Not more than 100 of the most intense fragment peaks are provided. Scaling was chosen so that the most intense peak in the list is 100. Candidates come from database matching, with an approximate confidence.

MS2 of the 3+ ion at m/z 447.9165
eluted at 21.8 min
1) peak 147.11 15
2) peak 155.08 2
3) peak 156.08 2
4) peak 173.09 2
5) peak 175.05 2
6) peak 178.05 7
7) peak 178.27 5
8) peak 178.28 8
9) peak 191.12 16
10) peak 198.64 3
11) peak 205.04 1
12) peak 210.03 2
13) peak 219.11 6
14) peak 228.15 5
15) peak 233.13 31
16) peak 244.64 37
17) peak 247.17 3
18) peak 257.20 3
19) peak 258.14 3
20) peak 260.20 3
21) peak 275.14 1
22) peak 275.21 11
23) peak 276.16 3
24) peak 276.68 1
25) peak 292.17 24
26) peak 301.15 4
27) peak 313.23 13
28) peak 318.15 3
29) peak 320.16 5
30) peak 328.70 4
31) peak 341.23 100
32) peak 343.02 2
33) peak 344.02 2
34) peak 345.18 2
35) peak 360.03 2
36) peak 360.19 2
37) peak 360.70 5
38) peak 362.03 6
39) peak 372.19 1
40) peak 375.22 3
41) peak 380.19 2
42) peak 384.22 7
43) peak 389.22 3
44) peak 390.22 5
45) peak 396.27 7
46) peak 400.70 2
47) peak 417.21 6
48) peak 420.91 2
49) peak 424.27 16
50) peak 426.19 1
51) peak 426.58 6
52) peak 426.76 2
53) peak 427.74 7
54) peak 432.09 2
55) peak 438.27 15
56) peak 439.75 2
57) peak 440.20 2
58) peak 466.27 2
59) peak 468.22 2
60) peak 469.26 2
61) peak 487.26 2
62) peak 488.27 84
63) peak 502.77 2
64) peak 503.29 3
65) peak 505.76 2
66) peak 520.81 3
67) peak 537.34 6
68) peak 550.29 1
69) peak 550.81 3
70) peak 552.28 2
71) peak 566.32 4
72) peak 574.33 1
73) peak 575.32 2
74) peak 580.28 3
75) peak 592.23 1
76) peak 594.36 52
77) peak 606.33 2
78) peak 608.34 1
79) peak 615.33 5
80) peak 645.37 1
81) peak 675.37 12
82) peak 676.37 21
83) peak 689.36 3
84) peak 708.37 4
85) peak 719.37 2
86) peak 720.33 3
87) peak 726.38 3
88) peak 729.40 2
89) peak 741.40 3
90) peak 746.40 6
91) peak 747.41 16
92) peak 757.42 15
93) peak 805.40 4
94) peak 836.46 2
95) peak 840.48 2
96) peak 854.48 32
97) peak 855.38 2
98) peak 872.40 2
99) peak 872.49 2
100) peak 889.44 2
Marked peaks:
y1 147.11
y2 275.21
y3 438.27
y4 537.34
y5 594.36
y6 757.42
y7 854.48
y7(2+) 427.74
b2 228.15
b3 341.23
b4 488.27
b4(2+) 244.64
b7 805.40
y2-H2O 257.20
b4-CH4SO 424.27
b7-CH4SO 741.40
a3 313.23
p-CH4SO(3+) 426.58
internal YK 292.17
internal PYG 318.15
internal YGV 320.16
internal PYGV 417.21
internal PYGVY 580.28
internal PYGVYK 708.37
Call: RAIM(ox)PYGVYKK, probability 99%
Modifications: oxidation on M4; Elemental formula: C62H100N16O15S; Calculated mass: 1340.7275 Da; Share of listed intensity explained: 62%; Cleavages seen: 9 of 10; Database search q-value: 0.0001; Protein's organism: Homo sapiens; Residues the ladder does not order: R1-A2

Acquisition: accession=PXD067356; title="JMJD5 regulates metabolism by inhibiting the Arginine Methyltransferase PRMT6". Species in the dataset: Homo sapiens and Mus musculus. Experimental condition: genotype: JMJD5 wild type. Protease: trypsin. The fragmentation method was HCD, and the measurements were made on Orbitrap Fusion Lumos.